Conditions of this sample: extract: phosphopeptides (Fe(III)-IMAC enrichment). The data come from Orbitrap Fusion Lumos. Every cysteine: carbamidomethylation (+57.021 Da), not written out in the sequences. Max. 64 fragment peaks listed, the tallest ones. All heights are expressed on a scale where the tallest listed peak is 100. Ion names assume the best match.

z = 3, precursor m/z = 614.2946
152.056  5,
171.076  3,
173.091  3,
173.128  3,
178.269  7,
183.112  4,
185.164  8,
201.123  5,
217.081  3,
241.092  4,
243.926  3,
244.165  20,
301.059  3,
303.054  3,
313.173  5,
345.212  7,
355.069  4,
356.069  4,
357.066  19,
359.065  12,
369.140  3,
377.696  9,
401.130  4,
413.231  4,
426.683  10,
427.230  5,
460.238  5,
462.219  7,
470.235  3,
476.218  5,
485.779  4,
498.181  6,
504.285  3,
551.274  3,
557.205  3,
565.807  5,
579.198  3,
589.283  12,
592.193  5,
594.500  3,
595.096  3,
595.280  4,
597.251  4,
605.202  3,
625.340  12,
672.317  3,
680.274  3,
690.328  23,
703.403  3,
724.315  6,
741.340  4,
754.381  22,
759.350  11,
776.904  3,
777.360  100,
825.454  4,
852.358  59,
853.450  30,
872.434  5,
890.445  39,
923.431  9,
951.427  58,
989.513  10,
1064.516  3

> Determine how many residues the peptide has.
It has 16 residues.

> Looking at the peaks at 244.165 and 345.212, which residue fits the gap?
A difference of 101.047 is observed; it matches threonine (T), residue mass 101.048.

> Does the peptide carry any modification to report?
Yes, it carries phosphorylation on S5.

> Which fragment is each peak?
y(2) +PK	244.17
y(3) +T	345.21
y(4) +D	460.24
y(5) +E	589.28
y(6) +T	690.33
y(7) +S	777.36
y(8) +I	890.45
y(9) +V	989.51
b(2) +TA	173.09
b(7)	852.36
b(7)(2+)	426.68
b(8) +V	951.43
b(8)(2+)	476.22
b(9) +I	1064.52
y(6)-18	672.32
y(7)-18	759.35
y(8)-18	872.43
b(6)-98	625.34
b(6)-98(2+)	313.17
b(7)-98	754.38
b(7)-98(2+)	377.70
b(8)-98	853.45
b(8)-98(2+)	427.23
a(8)	923.43
internal IS-28	173.13
internal IS-18	183.11
internal IS	201.12
internal DT	217.08

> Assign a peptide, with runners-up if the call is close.
TANRS[Phospho]LEVISTEDTPK - 0.85; alternatively T[Phospho]ANRSLEVISTEDTPK - 0.10
Localization is not certain.

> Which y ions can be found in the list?
y2, y3, y4, y5, y6, y7, y8 and y9.